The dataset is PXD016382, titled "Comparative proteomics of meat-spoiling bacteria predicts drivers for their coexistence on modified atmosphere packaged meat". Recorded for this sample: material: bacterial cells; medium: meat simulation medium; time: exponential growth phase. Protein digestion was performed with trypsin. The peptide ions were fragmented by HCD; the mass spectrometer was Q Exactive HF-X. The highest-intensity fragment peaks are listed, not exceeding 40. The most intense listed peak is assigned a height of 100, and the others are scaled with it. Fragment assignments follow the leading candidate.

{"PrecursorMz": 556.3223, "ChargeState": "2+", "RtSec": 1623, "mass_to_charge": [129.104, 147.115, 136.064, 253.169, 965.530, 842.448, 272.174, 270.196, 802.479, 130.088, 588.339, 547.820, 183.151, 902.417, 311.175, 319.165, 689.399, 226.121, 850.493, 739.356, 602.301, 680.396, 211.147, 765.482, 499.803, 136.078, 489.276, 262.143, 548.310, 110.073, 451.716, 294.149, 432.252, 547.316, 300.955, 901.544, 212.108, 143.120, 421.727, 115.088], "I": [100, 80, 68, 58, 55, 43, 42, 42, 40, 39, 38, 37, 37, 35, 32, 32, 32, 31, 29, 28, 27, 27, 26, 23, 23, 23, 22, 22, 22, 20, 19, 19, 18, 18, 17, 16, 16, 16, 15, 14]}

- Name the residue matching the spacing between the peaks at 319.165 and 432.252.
  It works out to 113.087, which fits leucine or isoleucine (L/I) (residue mass 113.084).

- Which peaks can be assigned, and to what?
  147.115 (y_1), 262.143 (y_2), 319.165 (y_3), 432.252 (y_4), 842.448 (y_8), 421.727 (y_8^2), 270.196 (b_2), 680.396 (b_6), 850.493 (b_8), 965.530 (b_9), 129.104 (y_1-H2O), 130.088 (y_1-NH3), 253.169 (b_2-NH3), 547.316 (prec-H2O^2)

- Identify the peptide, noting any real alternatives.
  LRPQANLGDK (99%)

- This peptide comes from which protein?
  Bifunctional protein GlmU (glmU, A0AB35G1A0, Leuconostoc gelidum), residues 333 to 342.